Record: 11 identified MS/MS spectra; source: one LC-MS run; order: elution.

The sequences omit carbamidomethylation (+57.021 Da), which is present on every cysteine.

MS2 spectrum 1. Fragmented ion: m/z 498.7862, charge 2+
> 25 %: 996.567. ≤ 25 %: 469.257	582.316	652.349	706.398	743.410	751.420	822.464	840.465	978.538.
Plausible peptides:
#1 RPANAAAVAR [0.90]
Modifications: none; Error: -4.6 ppm; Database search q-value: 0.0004; Order not fixed by the main ion series: A3-A7
Peak annotations: b7 652.349, y8 743.410, b8 751.420, b9 822.464, y9 840.465, prec 996.567

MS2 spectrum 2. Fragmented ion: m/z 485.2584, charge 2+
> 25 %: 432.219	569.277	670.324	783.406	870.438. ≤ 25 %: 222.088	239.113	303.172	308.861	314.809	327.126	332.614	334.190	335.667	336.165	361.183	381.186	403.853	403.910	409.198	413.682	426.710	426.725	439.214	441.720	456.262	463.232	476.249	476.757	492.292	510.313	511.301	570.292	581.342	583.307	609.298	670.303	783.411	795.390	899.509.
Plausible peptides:
#1 VSLTHAADR [0.99]
Modifications: none; Error: -1.7 ppm; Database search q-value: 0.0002; Order not fixed by the main ion series: A7-D8
Peak annotations: internal-TH 239.113, y6++ 335.667, y3 361.183, internal-THAA 381.186, y8-H2O++ 426.725, y4 432.219, prec-H2O++ 476.249, y5 569.277, y6 670.324, y7 783.411, b8 795.390, y8 870.438

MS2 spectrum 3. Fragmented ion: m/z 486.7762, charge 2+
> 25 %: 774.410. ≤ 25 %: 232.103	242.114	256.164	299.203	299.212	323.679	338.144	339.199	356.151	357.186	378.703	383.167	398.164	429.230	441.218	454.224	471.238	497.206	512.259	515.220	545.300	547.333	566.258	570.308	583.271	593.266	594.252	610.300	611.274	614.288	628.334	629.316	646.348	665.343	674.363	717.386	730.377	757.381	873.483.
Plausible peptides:
#1 VVGATGNNLK [0.99]
Modifications: none; Error: -2.2 ppm; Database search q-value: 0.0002; Order not fixed by the main ion series: G6-K10
Peak annotations: b3 256.164, y6++ 323.679, y8-H2O++ 378.703, y5 545.300, y6-H2O 628.334, y6-NH3 629.316, y6 646.348, y7 717.386, y8-NH3 757.381, y8 774.410, y9 873.483

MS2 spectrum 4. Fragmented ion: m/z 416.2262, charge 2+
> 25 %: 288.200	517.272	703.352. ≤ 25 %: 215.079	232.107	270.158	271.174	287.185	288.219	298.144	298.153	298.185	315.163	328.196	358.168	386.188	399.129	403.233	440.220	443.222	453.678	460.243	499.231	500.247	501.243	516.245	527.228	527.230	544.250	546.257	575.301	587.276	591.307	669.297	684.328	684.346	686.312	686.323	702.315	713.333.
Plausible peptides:
#1 KWGGDIR [0.99]
Modifications: none; Error: -2.4 ppm; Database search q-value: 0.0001; Order not fixed by the main ion series: I6-R7
Peak annotations: y2-NH3 271.174, a2 287.185, y2 288.200, b2-NH3 298.153, y3 403.233, y4-NH3 443.222, y4 460.243, y5-NH3 500.247, y5 517.272, b5-NH3 527.228, b5 544.250, y6-NH3 686.323, y6 703.352

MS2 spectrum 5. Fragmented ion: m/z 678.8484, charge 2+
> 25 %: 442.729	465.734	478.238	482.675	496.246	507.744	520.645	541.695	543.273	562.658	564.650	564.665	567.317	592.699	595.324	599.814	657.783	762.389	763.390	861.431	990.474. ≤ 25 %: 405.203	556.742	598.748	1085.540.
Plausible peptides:
#1 ASISHVTEYPPR [0.90]
Modifications: none; Error: -0.8 ppm; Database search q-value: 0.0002; Order not fixed by the main ion series: A1-S2, I3-H5, T7-P10, P11-R12
Peak annotations: b5-H2O 478.238, b5 496.246, b10++ 543.273, b6 595.324, y10++ 599.814, y6 762.389, y7 861.431, b10 1085.540

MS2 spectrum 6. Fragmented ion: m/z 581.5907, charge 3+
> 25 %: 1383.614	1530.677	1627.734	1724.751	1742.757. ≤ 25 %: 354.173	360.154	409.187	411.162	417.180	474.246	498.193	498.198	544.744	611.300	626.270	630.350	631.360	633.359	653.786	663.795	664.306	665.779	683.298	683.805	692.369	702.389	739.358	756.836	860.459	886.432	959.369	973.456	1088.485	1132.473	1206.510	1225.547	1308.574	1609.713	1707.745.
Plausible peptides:
#1 DPFGTHDSFGAHNNAR [0.99]
Modifications: none; Error: -3.1 ppm; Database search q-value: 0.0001; Order not fixed by the main ion series: G10-A11, N13-R16
Peak annotations: b3 360.154, internal-GTHD 411.162, b4 417.180, y4 474.246, y10++ 544.744, y5 611.300, b12-H2O++ 626.270, y12++ 663.795, y13-H2O++ 683.298, y13-NH3++ 683.805, y7 739.358, y14-H2O++ 756.836, y8 886.432, y9 973.456, y10 1088.485, b11 1132.473, y11 1225.547, y12-H2O 1308.574, y13 1383.614, y14 1530.677, y15-H2O 1609.713, y15 1627.734, prec 1742.757

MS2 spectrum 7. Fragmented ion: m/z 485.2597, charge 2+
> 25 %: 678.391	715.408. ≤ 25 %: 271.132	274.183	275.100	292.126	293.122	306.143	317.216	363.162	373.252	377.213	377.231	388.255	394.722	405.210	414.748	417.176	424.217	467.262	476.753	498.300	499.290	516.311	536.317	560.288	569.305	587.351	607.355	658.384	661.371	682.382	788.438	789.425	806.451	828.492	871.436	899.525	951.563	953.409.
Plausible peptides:
#1 YQAAYVVR [0.99]
Modifications: none; Error: -3.2 ppm; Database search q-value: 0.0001; Order not fixed by the main ion series: V7-R8
Peak annotations: y2 274.183, b2-NH3 275.100, b2 292.126, internal-AAY 306.143, b3 363.162, y3 373.252, internal-AAYV 405.210, b4-NH3 417.176, prec-NH3++ 476.753, y4 536.317, y5 607.355, y6-NH3 661.371, y6 678.391, y7-NH3 789.425, y7 806.451
Further peaks fit a co-eluting peptide: AALGAAQAGLK, 2+, precursor 485.78. Ions: y3 317.216, y4 388.255, y5 516.311, y6 587.351, y7 658.384, y8 715.408, y9 828.492, y10 899.525

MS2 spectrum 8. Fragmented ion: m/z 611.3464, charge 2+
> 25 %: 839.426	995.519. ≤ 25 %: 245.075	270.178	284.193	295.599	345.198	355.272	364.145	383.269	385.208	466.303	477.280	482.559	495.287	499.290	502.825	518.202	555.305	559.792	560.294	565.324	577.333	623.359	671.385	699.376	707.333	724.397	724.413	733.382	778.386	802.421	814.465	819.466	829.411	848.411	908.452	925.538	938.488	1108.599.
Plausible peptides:
#1 LIGVDFTTVTR [0.99]
Modifications: none; Error: +1.4 ppm; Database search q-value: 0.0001; Order not fixed by the main ion series: T7-R11
Peak annotations: b3 284.193, a4 355.272, b4 383.269, internal-IGVD 385.208, y5-NH3 560.294, y5 577.333, y6 724.397, y7 839.426, y8 938.488, y9 995.519, y10 1108.599

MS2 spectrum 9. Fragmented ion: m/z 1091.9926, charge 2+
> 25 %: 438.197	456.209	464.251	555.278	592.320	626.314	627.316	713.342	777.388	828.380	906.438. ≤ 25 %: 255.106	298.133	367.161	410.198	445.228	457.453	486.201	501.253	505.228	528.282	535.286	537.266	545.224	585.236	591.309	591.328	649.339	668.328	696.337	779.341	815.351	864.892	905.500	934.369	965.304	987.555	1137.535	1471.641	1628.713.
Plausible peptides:
#1 (-17.03)-QVSSAVASMDSMTQQNASMVK [0.90]
Modifications: cyclisation to pyroglutamate on the N-terminus; Error: +0.1 ppm; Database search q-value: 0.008; Order not fixed by the main ion series: Q1-A5, M9-S11, M12-Q14, S18-K21
Peak annotations: b4-H2O 367.161, b5-H2O 438.197, b5 456.209, y4 464.251, y5 535.286, b6-H2O 537.266, b6 555.278, b7 626.314, y6 649.339, b8 713.342, y7 777.388, y14++ 779.341, y10 1137.535, y15 1628.713

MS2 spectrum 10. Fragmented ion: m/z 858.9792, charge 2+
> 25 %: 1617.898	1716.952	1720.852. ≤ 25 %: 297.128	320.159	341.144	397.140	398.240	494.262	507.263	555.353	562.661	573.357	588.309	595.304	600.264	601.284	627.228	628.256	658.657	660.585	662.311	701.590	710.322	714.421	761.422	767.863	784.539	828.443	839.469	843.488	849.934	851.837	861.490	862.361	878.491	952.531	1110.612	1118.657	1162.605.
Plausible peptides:
#1 VPPEALASIPQIAEPGK [0.90]
Modifications: none; Error: -1.1 ppm; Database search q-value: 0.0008; Order not fixed by the main ion series: P2-A5, A7-S8, P10-K17
Peak annotations: b5 494.262, y8 839.469, b9 878.491, y9 952.531, y11 1110.612, y16 1617.898, prec 1716.952

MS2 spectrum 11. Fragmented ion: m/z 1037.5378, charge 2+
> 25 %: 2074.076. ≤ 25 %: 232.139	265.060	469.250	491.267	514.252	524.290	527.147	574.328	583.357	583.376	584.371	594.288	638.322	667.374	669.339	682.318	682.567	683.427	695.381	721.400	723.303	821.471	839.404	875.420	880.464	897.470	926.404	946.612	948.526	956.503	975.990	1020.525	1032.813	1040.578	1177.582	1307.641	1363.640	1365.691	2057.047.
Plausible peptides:
#1 IGLLWQGEGGDQVFANLTR [0.90]
Modifications: none; Error: -1.6 ppm; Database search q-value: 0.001; Order not fixed by the main ion series: I1-L4, G7-E8, G9-D11, Q12-V13, A15-R19
Peak annotations: y5 574.328, b5 583.357, y13++ 682.318, y6 721.400, y15++ 839.404, b8-NH3 880.464, b8 897.470, y8 948.526, y11 1177.582, y13 1363.640

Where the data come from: Taxon: Caulobacter vibrioides NA1000. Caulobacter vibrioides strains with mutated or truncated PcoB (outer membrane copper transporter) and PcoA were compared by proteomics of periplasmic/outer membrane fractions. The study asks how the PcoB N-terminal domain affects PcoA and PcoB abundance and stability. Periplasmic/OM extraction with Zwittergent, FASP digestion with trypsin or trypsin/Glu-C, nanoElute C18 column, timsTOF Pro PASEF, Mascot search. The sample was digested using trypsin. The peptides were measured on timsTOF Pro.